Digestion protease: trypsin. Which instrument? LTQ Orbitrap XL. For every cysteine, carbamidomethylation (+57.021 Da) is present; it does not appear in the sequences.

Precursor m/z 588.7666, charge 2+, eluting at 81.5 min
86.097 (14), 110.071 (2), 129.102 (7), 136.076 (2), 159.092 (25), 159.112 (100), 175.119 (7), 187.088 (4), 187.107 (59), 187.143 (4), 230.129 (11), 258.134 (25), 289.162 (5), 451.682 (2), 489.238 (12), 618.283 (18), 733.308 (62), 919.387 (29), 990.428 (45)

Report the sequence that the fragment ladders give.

With a charge of 2+, the precursor at m/z 588.7666 amounts to 1175.519 Da as a neutral molecule.

From the C-terminus, the y series, with water plus one proton (19.018) as its origin:
y1 175.119: +156.101 = R
y2 289.162: +114.043 = N
y4 489.238: +200.076 = a gap that may be A + E (this step gives no order)
y5 618.283: +129.045 = E
y6 733.308: +115.025 = D
y7 919.387: +186.079 = W
y8 990.428: +71.041 = A
Final y -> MH+: 186.10 = a gap that may be W, or S + V (this step gives no order)

Combined: {186.10}AWDE{200.076}NR. These steps give only the mass of each gap.

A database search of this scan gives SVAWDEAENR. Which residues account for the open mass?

SV weighs 186.100, for the gap of 186.10.
AE weighs 200.080, for the gap of 200.076.
Calculated mass 1175.521 Da; observed 1175.519 Da.

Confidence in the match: firm, 99%
What each peak is: 159.092 is imm. W, 159.112 is a2, 175.119 is y1, 187.107 is b2, 289.162 is y2, 451.682 is y7-NH3++, 489.238 is y4, 618.283 is y5, 733.308 is y6, 919.387 is y7, 990.428 is y8